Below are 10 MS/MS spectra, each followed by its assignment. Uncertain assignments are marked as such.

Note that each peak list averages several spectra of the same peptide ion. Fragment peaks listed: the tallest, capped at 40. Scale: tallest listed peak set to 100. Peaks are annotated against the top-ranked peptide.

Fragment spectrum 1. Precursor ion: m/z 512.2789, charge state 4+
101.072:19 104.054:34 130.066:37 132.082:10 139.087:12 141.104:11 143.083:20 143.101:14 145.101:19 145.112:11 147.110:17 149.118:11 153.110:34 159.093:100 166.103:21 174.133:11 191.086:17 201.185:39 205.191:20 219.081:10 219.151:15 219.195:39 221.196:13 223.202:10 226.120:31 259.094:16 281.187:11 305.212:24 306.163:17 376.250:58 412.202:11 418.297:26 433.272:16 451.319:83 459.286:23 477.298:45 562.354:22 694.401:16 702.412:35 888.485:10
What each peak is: imm Q at 101.072 | imm M at 104.054 | imm W at 159.093 | int(SM-CO) at 191.086 | int(SM) at 219.081 | int(PQ) at 226.120 | whole tag at 305.212 | b1 at 376.250 | int(PQW) at 412.202 | y1 at 451.319 | b2-H2O at 459.286 | b2 at 477.298 | y2-NH3 at 562.354 | y3 at 694.401 | b4 at 702.412 | b5 at 888.485
Call: (+304.21)-ATPQWFVSMDQK(+304.21) 0.99
Modifications: an iTRAQ 8-plex tag on the N-terminus and an iTRAQ 8-plex tag on K12 | Stretches of unproven order: P3-Q4, F6-M9, D10-Q11

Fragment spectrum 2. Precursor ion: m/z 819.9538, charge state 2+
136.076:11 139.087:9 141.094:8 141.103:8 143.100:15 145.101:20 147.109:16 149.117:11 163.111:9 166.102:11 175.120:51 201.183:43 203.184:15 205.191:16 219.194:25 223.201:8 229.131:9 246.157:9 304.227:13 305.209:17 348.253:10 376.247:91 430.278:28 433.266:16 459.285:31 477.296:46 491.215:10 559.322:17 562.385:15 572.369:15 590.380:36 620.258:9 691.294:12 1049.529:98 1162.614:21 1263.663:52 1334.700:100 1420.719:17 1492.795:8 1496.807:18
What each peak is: imm Y at 136.076 | y1 at 175.120 | y2-NH3 at 229.131 | y2 at 246.157 | whole tag at 305.209 | a1 at 348.253 | b1 at 376.247 | y4 at 430.278 | b2-H2O at 459.285 | b2 at 477.296 | int(PTYE) at 491.215 | y5 at 559.322 | a3 at 562.385 | b3-H2O at 572.369 | b3 at 590.380 | int(PTYEE) at 620.258 | int(PTYEEA) at 691.294 | y9 at 1049.529 | y10 at 1162.614 | y11 at 1263.663
Call: (+304.21)-ATLPTYEEAIAR 0.99
Modifications: an iTRAQ 8-plex tag on the N-terminus | Stretches of unproven order: P4-E7, A9-I10

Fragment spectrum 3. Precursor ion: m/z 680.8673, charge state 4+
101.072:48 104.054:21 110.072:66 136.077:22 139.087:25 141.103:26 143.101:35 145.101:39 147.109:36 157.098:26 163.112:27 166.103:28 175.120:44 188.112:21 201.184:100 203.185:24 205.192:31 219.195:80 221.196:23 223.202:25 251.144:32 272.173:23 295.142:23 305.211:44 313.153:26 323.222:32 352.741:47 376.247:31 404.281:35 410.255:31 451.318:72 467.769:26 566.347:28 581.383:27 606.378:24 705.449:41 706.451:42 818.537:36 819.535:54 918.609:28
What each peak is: imm M at 104.054 | y1 at 175.120 | y2 at 272.173 | whole tag at 305.211 | y3(2+) at 352.741 | b1 at 376.247 | y4(2+) at 410.255 | y5(2+) at 467.769
Call: (+304.21)-AMELC(+57.02)RPLPWIDDDK(+304.21)PR 0.90
Modifications: an iTRAQ 8-plex tag on the N-terminus, carbamidomethylation on C5 and an iTRAQ 8-plex tag on K15 | Stretches of unproven order: M2-D12

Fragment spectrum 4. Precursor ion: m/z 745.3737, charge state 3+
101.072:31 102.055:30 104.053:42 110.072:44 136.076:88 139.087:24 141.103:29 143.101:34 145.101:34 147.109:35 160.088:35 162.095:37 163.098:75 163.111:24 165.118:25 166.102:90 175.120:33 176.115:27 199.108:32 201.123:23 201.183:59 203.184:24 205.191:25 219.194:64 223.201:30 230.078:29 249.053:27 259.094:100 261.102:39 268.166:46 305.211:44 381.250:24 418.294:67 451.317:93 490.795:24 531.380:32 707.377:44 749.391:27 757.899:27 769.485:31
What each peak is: imm M at 104.053 | imm H at 110.072 | whole tag at 305.211 | b1 at 418.294 | b6(2+) at 490.795 | b2 at 531.380 | b10(2+) at 707.377 | b11-NH3(2+) at 749.391 | b11(2+) at 757.899 | b4 at 769.485
Call: (+304.21)-IITHPNFN(+0.98)GNTLDNDIM 0.75; alternatively (+304.21)-IITHPNFNGN(+0.98)TLDNDIM 0.15
The doubt is over which residue is modified.

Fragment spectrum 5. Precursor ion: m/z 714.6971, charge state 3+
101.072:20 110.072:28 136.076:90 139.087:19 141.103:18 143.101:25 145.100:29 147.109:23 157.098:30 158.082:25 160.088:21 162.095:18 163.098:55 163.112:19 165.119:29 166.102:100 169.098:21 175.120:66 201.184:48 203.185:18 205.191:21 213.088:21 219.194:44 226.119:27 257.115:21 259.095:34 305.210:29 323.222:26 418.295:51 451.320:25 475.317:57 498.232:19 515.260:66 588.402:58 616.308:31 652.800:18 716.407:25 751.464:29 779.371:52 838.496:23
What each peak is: imm Q at 101.072 | imm Y at 136.076 | y1 at 175.120 | int(PN(+0.98)) at 213.088 | int(PQ) at 226.119 | whole tag at 305.210 | b1 at 418.295 | b2 at 475.317 | y4-NH3 at 498.232 | y4 at 515.260 | b3 at 588.402 | y5 at 616.308 | y11(2+) at 652.800 | b4 at 751.464 | y6 at 779.371 | b5 at 838.496
Call: (+304.21)-IGIYSPN(+0.98)GQQYTPQDR 0.99
Modifications: an iTRAQ 8-plex tag on the N-terminus and deamidation on N7 | Stretches of unproven order: P6-Q10, P13-D15

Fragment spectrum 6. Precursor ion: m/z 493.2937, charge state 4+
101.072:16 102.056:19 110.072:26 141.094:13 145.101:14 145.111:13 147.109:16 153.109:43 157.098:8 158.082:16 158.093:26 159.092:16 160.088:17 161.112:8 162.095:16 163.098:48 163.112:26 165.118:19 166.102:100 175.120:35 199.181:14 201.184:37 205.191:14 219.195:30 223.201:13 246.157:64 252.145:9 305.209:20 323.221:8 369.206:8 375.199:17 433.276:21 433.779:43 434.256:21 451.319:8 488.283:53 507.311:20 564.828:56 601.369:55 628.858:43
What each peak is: imm Q at 101.072 | imm E at 102.056 | y1-NH3 at 158.093 | y1 at 175.120 | y2 at 246.157 | whole tag at 305.209 | y3 at 375.199 | b2(2+) at 433.779 | b1 at 434.256 | y4 at 488.283 | b3(2+) at 507.311 | b4(2+) at 564.828 | y5 at 601.369 | b5(2+) at 628.858
Call: (+304.21)-EK(+304.21)FDQLLLEAR 0.99
Modifications: an iTRAQ 8-plex tag on the N-terminus and an iTRAQ 8-plex tag on K2 | Stretches of unproven order: none

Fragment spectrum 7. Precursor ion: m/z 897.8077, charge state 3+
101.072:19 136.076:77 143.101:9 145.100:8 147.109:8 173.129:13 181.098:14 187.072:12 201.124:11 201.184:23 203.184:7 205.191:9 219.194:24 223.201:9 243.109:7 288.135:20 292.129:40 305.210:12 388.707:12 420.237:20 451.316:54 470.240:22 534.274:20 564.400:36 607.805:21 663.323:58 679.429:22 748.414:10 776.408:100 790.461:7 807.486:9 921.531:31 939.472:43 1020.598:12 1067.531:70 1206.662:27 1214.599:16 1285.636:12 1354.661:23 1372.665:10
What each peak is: imm Q at 101.072 | imm Y at 136.076 | int(SI-CO) at 173.129 | int(GE) at 187.072 | int(SI) at 201.124 | int(NQ) at 243.109 | int(YQ) at 292.129 | whole tag at 305.210 | b1 at 420.237 | y1 at 451.316 | y2 at 564.400 | b3 at 663.323 | y3 at 679.429 | a4 at 748.414 | b4 at 776.408 | y4-NH3 at 790.461 | y4 at 807.486 | y5 at 921.531 | b5 at 939.472 | y6 at 1020.598 | b6 at 1067.531 | y8 at 1206.662 | b7 at 1214.599 | b8 at 1285.636 | b9-H2O at 1354.661 | b9 at 1372.665
Call: (+304.21)-DNEIYQFASIGEVNQDLK(+304.21) 0.99
Modifications: an iTRAQ 8-plex tag on the N-terminus and an iTRAQ 8-plex tag on K18 | Stretches of unproven order: N2-E3, G11-E12

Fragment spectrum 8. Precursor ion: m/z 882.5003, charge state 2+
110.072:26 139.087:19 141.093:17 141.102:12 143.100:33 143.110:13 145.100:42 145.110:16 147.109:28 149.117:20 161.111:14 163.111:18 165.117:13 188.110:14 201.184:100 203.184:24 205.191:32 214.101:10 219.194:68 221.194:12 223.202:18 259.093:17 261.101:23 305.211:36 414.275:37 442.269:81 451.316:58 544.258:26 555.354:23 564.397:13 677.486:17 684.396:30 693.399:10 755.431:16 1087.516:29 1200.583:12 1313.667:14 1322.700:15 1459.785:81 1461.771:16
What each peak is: imm H at 110.072 | whole tag at 305.211 | a1 at 414.275 | b1 at 442.269 | y1 at 451.316 | b7(2+) at 544.258 | b2 at 555.354 | y2 at 564.397 | y3 at 677.486 | b3 at 684.396 | b4 at 755.431 | b7 at 1087.516 | b8 at 1200.583 | b9 at 1313.667 | y9 at 1322.700
Call: (+304.21)-HLEAGC(+57.02)DLLK(+304.21) 0.99
Modifications: an iTRAQ 8-plex tag on the N-terminus, carbamidomethylation on C6 and an iTRAQ 8-plex tag on K10 | Stretches of unproven order: G5-D7

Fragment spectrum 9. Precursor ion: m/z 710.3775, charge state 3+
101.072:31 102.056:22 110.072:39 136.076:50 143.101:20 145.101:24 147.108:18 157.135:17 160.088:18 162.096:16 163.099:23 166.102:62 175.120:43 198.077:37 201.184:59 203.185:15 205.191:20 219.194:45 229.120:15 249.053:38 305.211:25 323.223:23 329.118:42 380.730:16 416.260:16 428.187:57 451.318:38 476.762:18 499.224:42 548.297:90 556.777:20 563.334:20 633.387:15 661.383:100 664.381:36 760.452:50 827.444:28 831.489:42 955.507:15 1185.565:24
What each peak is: imm Q at 101.072 | imm E at 102.056 | imm Y at 136.076 | y1 at 175.120 | whole tag at 305.211 | y3 at 416.260 | b3 at 548.297 | y4 at 563.334 | a4 at 633.387 | b4 at 661.383 | y5 at 664.381 | b5 at 760.452 | y6 at 827.444 | b6 at 831.489 | y7 at 955.507 | y9 at 1185.565
Call: (+304.21)-GGEIVALDDQYTFLQR 0.99
Modifications: an iTRAQ 8-plex tag on the N-terminus | Stretches of unproven order: G1-E3, L14-Q15

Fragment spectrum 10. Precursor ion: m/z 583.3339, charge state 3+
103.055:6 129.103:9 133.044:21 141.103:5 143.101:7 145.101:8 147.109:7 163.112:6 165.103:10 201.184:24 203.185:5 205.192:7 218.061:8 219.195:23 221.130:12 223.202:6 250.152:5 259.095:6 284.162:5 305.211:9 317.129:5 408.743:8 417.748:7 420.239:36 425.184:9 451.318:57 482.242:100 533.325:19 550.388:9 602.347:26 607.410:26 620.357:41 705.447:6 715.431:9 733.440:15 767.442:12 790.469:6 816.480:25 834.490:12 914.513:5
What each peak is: imm C(cam) at 133.044 | int(C(+57.02)G) at 218.061 | whole tag at 305.211 | int(C(+57.02)GV) at 317.129 | b1 at 420.239 | y1 at 451.318 | b2 at 533.325 | y2 at 550.388 | b3-H2O at 602.347 | y3 at 607.410 | b3 at 620.357 | a4 at 705.447 | b4-H2O at 715.431 | b4 at 733.440 | y4 at 767.442 | b5-H2O at 816.480 | b5 at 834.490 | y5 at 914.513
Call: (+304.21)-DLSITFC(+57.02)GVK(+304.21) 0.99
Modifications: an iTRAQ 8-plex tag on the N-terminus, carbamidomethylation on C7 and an iTRAQ 8-plex tag on K10 | Stretches of unproven order: none

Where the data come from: The biological source of the sample is Escherichia coli. Fragmented by HCD.